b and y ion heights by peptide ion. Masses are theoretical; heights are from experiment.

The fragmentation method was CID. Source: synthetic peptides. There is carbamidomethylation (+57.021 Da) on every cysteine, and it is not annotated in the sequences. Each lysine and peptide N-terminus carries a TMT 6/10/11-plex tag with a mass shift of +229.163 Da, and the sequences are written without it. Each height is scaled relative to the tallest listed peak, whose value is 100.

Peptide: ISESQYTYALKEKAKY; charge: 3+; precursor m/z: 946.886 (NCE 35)
343.254 | 7 b1
430.286 | 7 b2
484.321 | 6 y4 2+
539.339 | 9 y2
548.842 | 4 y5 2+
559.329 | 17 b3
610.376 | 13 y3
646.361 | 6 b4
727.471 | 22 y6 2+
774.419 | 22 b5
784.013 | 17 y7 2+
819.531 | 15 y8 2+
871.990 | 26 b11 2+
901.063 | 15 y9 2+
936.511 | 7 b12 2+
937.483 | 13 b6
951.587 | 4 y10 2+
967.634 | 17 y4
1033.119 | 17 y11 2+
1038.531 | 7 b7
1096.677 | 24 y5
1115.140 | 19 b13 2+
1140.664 | 43 y13 2+
1150.659 | 19 b14 2+
1201.594 | 7 b8
1205.185 | 17 y14 2+
1248.701 | 100 y15 2+
1272.631 | 9 b9
1385.715 | 7 b10
1453.935 | 7 y6
1567.019 | 4 y7
1638.056 | 4 y8
1742.973 | 2 b11
1872.016 | 2 b12

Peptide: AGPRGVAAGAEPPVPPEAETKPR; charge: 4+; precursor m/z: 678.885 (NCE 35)
272.172 | 1 y2
301.207 | 2 b1
306.195 | 1 b4 2+
358.229 | 1 b2
365.742 | 8 y4 2+
386.222 | 1 y8 3+
418.573 | 8 y9 3+
419.758 | 2 b7 2+
430.264 | 2 y5 2+
451.596 | 1 y10 3+
455.282 | 3 b3
465.782 | 23 y6 2+
483.788 | 8 b9 2+
516.298 | 48 y12 3+
519.306 | 20 b10 2+
530.303 | 4 y7 2+
578.830 | 10 y8 2+
583.828 | 86 b11 2+
601.998 | 3 y15 3+
611.383 | 4 b4
625.677 | 13 y16 3+
627.356 | 100 y9 2+
629.430 | 10 y3
632.354 | 45 b12 2+
649.356 | 5 y17 3+
668.404 | 4 b5
680.880 | 2 b13 2+
701.386 | 2 y19 3+
725.417 | 13 y11 2+
730.477 | 55 y4
767.473 | 3 b6
773.943 | 77 y12 2+
778.941 | 3 b15 2+
785.771 | 2 y21 3+
804.778 | 3 y22 3+
814.457 | 4 b21 3+
838.510 | 3 b7
846.808 | 2 b22 3+
859.520 | 2 y5
873.983 | 1 y14 2+
891.989 | 4 b17 2+
902.494 | 2 y15 2+
930.557 | 4 y6
966.568 | 1 b9
992.029 | 2 b19 2+
1037.605 | 4 b10
1051.576 | 2 y19 2+
1059.600 | 2 y7
1156.652 | 8 y8
1166.648 | 21 b11
1253.705 | 11 y9
1459.822 | 3 b14

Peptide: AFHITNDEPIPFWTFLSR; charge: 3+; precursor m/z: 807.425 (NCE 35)
262.151 | 1 y2
293.171 | 2 b3 2+
301.207 | 2 b1
349.713 | 2 b4 2+
375.235 | 2 y3
400.237 | 5 b5 2+
448.276 | 8 b2
457.258 | 8 b6 2+
478.753 | 1 y7 2+
514.772 | 62 b7 2+
522.303 | 6 y4
527.279 | 33 y8 2+
579.293 | 62 b8 2+
583.821 | 2 y9 2+
585.335 | 18 b3
623.351 | 12 y5
627.819 | 53 b9 2+
632.348 | 12 y10 2+
684.361 | 56 b10 2+
696.869 | 2 y11 2+
698.419 | 18 b4
732.888 | 7 b11 2+
754.383 | 6 y12 2+
799.466 | 8 b5
811.404 | 1 y13 2+
861.928 | 3 y14 2+
899.462 | 6 b13 2+
913.509 | 3 b6
918.470 | 2 y15 2+
949.986 | 3 b14 2+
956.499 | 7 y7
986.999 | 1 y16 2+
1023.520 | 4 b15 2+
1028.536 | 4 b7
1053.552 | 100 y8
1080.062 | 5 b16 2+
1123.578 | 3 b17 2+
1157.579 | 23 b8
1166.636 | 5 y9
1263.688 | 36 y10
1367.716 | 11 b10
1392.731 | 6 y11
1507.758 | 3 y12
1621.801 | 1 y13
1722.849 | 2 y14

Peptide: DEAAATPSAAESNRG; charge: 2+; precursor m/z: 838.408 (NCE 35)
345.197 | 32 b1
346.183 | 4 y3
433.215 | 21 y4
474.240 | 43 b2
545.277 | 41 b3
562.258 | 4 y5
616.314 | 61 b4
633.295 | 7 y6
687.351 | 63 b5
704.332 | 7 y7
788.399 | 72 b6
791.364 | 7 y8
800.892 | 25 b14 2+
885.452 | 1 b7
888.417 | 100 y9
972.484 | 10 b8
989.465 | 41 y10
1043.521 | 10 b9
1060.502 | 45 y11
1114.558 | 11 b10
1131.539 | 35 y12
1202.576 | 37 y13
1243.600 | 17 b11
1330.632 | 1 b12
1331.619 | 24 y14
1444.675 | 1 b13

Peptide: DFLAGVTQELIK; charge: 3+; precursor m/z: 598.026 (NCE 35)
345.197 | 1 b1
366.247 | 1 y4 2+
376.276 | 100 y1
430.276 | 3 y5 2+
480.800 | 7 y6 2+
489.360 | 78 y2
492.266 | 3 b2
530.334 | 4 y7 2+
558.845 | 4 y8 2+
602.444 | 19 y3
605.350 | 4 b3
676.387 | 10 b4
724.440 | 3 y11 2+
731.486 | 10 y4
733.408 | 10 b5
832.477 | 51 b6
859.545 | 3 y5
933.524 | 11 b7
1061.583 | 3 b8
1190.625 | 4 b9
1303.710 | 1 b10

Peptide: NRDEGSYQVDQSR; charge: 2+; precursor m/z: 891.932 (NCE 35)
262.151 | 2 y2
390.210 | 45 y3
500.314 | 8 b2
505.237 | 3 y4
526.254 | 2 b7 2+
590.283 | 3 b8 2+
604.305 | 1 y5
615.341 | 37 b3
639.817 | 3 b9 2+
697.331 | 17 b10 2+
720.329 | 2 y12 2+
732.363 | 2 y6
744.384 | 16 b4
761.360 | 5 b11 2+
801.405 | 1 b5
804.876 | 9 b12 2+
982.459 | 2 y8
1039.480 | 28 y9
1051.501 | 2 b7
1168.523 | 32 y10
1179.559 | 3 b8
1278.628 | 5 b9
1283.550 | 10 y11
1393.655 | 100 b10
1521.713 | 1 b11
1608.745 | 4 b12

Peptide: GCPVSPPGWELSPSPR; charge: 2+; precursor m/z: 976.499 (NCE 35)
287.192 | 5 b1
359.204 | 6 y3
447.222 | 38 b2
456.257 | 10 y4
543.289 | 9 y5
544.275 | 8 b3
611.814 | 7 y11 2+
643.344 | 36 b4
655.330 | 1 y12 2+
656.373 | 25 y6
704.865 | 5 y13 2+
730.376 | 70 b5
785.415 | 9 y7
827.428 | 6 b6
833.406 | 2 y15 2+
981.503 | 1 b8
1028.516 | 13 y9
1125.569 | 19 y10
1167.582 | 7 b9
1222.621 | 100 y11
1296.624 | 20 b10
1309.654 | 34 y12
1408.722 | 2 y13
1409.708 | 8 b11
1496.740 | 7 b12
1505.775 | 56 y14
1665.805 | 1 y15
1680.825 | 2 b14
1777.878 | 3 b15

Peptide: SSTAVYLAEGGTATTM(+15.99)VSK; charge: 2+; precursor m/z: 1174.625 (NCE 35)
376.276 | 12 y1
404.234 | 4 b2
463.308 | 20 y2
505.282 | 16 b3
562.376 | 11 y3
576.319 | 46 b4
675.387 | 88 b5
709.412 | 5 y4
810.459 | 18 y5
837.435 | 5 y14 2+
838.451 | 100 b6
911.507 | 20 y6
951.535 | 91 b7
982.544 | 18 y7
1016.527 | 4 y18 2+
1022.572 | 70 b8
1083.592 | 11 y8
1140.613 | 18 y9
1151.615 | 86 b9
1197.635 | 48 y10
1208.636 | 23 b10
1265.657 | 18 b11
1326.677 | 38 y11
1366.705 | 18 b12
1397.714 | 48 y12
1437.742 | 11 b13
1510.798 | 30 y13
1538.790 | 14 b14
1639.838 | 7 b15
1673.862 | 32 y14
1772.930 | 9 y15
1786.873 | 4 b16
1843.967 | 2 y16
1885.941 | 7 b17
1945.015 | 2 y17
1972.974 | 5 b18

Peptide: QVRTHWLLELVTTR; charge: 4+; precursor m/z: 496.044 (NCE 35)
175.119 | 2 y1
238.645 | 3 y4 2+
276.167 | 5 y2
295.187 | 4 y5 2+
346.533 | 12 b6 3+
359.708 | 2 y6 2+
377.214 | 41 y3
384.228 | 31 b7 3+
416.250 | 8 y7 2+
421.922 | 38 b8 3+
426.256 | 12 b5 2+
457.297 | 3 b2
464.936 | 100 b9 3+
472.792 | 2 y8 2+
476.283 | 36 y4
502.631 | 37 b10 3+
519.296 | 12 b6 2+
535.654 | 13 b11 3+
541.982 | 1 y13 3+
565.832 | 2 y9 2+
569.337 | 6 b12 3+
575.838 | 51 b7 2+
589.367 | 23 y5
603.019 | 1 b13 3+
632.380 | 25 b8 2+
696.901 | 67 b9 2+
718.409 | 17 y6
753.443 | 45 b10 2+
802.977 | 2 b11 2+
831.493 | 8 y7

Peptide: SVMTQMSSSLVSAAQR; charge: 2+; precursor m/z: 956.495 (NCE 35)
303.178 | 1 y2
317.202 | 39 b1
374.215 | 6 y3
416.271 | 55 b2
445.252 | 12 y4
503.270 | 2 y10 2+
532.284 | 51 y5
547.311 | 54 b3
568.790 | 1 y11 2+
631.352 | 25 y6
632.819 | 2 y12 2+
648.359 | 33 b4
683.343 | 3 y13 2+
744.436 | 22 y7
748.863 | 11 y14 2+
776.417 | 76 b5
798.398 | 3 y15 2+
831.468 | 26 y8
907.458 | 81 b6
918.500 | 43 y9
994.490 | 39 b7
1005.532 | 100 y10
1081.522 | 18 b8
1136.573 | 70 y11
1168.554 | 17 b9
1264.631 | 58 y12
1281.638 | 13 b10
1365.679 | 70 y13
1380.706 | 52 b11
1467.739 | 10 b12
1496.720 | 52 y14
1538.776 | 4 b13
1595.788 | 24 y15
1609.813 | 8 b14
1737.871 | 14 b15

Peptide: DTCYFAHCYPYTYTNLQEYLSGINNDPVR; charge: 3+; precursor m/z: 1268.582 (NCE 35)
371.240 | 18 y3
442.733 | 1 y8 2+
446.245 | 2 b2
486.267 | 3 y4
562.755 | 14 b7 2+
600.310 | 6 y5
606.275 | 11 b3
642.771 | 30 b8 2+
714.353 | 34 y6
724.302 | 45 b9 2+
752.873 | 2 y13 2+
769.339 | 24 b4
772.829 | 7 b10 2+
809.415 | 2 y14 2+
827.437 | 9 y7
854.360 | 35 b11 2+
866.437 | 2 y15 2+
884.458 | 56 y8
904.884 | 14 b12 2+
916.407 | 52 b5
916.961 | 17 y16 2+
971.490 | 100 y9
986.416 | 12 b13 2+
987.444 | 91 b6
998.492 | 1 y17 2+
1036.940 | 7 b14 2+
1049.016 | 3 y18 2+
1084.575 | 67 y10
1093.961 | 46 b15 2+
1124.503 | 47 b7
1130.548 | 2 y19 2+
1150.503 | 68 b16 2+
1179.074 | 19 y20 2+
1214.532 | 58 b17 2+
1247.638 | 44 y11
1279.054 | 40 b18 2+
1284.534 | 25 b8
1340.621 | 3 y22 2+
1360.585 | 81 b19 2+
1376.680 | 53 y12
1409.151 | 17 y23 2+
1417.127 | 72 b20 2+
1444.669 | 7 y24 2+
1447.597 | 79 b9
1460.643 | 23 b21 2+
1489.154 | 21 b22 2+
1504.739 | 46 y13
1544.650 | 2 b10
1545.696 | 38 b23 2+
1599.735 | 3 y26 2+
1602.718 | 10 b24 2+
1617.823 | 23 y14
1659.739 | 9 b25 2+
1679.750 | 3 y27 2+
1707.713 | 13 b11
1717.253 | 70 b26 2+
1730.274 | 2 y28 2+
1731.866 | 27 y15
1765.779 | 2 b27 2+
1808.761 | 6 b12
1815.313 | 6 b28 2+
1832.914 | 27 y16
1971.824 | 5 b13
1995.977 | 13 y17